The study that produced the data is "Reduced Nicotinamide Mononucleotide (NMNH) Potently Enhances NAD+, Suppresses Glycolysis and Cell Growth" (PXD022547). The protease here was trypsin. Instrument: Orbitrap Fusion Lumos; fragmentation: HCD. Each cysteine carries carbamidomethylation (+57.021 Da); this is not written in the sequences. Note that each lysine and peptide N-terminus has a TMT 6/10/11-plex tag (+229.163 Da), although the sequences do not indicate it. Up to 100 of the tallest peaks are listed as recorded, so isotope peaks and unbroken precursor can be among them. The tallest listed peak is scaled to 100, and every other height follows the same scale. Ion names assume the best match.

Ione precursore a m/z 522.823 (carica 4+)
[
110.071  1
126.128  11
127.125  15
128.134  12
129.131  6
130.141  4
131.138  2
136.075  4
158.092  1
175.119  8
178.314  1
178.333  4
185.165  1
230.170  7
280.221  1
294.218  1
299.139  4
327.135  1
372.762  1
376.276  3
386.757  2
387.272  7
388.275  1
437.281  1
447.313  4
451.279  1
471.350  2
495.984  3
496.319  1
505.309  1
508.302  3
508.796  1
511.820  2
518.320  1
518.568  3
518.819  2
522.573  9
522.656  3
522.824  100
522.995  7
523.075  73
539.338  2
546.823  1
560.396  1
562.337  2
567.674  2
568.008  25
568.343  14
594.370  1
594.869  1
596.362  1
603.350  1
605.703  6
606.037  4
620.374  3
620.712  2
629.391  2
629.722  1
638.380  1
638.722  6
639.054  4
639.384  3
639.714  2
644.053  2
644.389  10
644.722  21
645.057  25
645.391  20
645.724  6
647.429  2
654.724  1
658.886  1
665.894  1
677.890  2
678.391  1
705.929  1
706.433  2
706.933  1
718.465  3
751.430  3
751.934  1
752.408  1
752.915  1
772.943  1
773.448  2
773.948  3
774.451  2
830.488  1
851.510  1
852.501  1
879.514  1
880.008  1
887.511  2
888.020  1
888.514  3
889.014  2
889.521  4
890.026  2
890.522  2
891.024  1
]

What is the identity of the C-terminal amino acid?
Arginine, symbol R.

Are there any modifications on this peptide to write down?
Modifications to report: none.

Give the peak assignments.
175.119 y1 +R
387.272 y3 +LV
603.350 y5 +TD
594.370 y8²⁺ +NLK
658.886 y9²⁺ +E
751.430 y11²⁺ +GQ
294.218 b1²⁺ +K
386.757 b3²⁺ +GQ
451.279 b4²⁺ +E
508.302 b5²⁺ +N
495.984 b7³⁺ +LK
851.510 b9²⁺ +TD
568.008 b9³⁺
605.703 b10³⁺ +L
638.722 b11³⁺ +V
158.092 y1-NH3
518.320 prec-H2O⁴⁺
518.568 prec-NH3⁴⁺
522.824 prec⁴⁺
230.170 intact tag
126.128 tag reporter
127.125 tag reporter
128.134 tag reporter
129.131 tag reporter
130.141 tag reporter
131.138 tag reporter
388.275 y3 isotope
496.319 b7³⁺ isotope
518.819 prec-NH3⁴⁺ isotope
523.075 prec⁴⁺ isotope
568.343 b9³⁺ isotope
594.869 y8²⁺ isotope
606.037 b10³⁺ isotope
639.054 b11³⁺ isotope
639.384 b11³⁺ 2nd isotope
639.714 b11³⁺ 3rd isotope
751.934 y11²⁺ isotope

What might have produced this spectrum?
KGQENLKTDLVR [almost certain]

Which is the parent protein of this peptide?
Striatin-4 (STRN4, Q9NRL3), residues 105 to 116.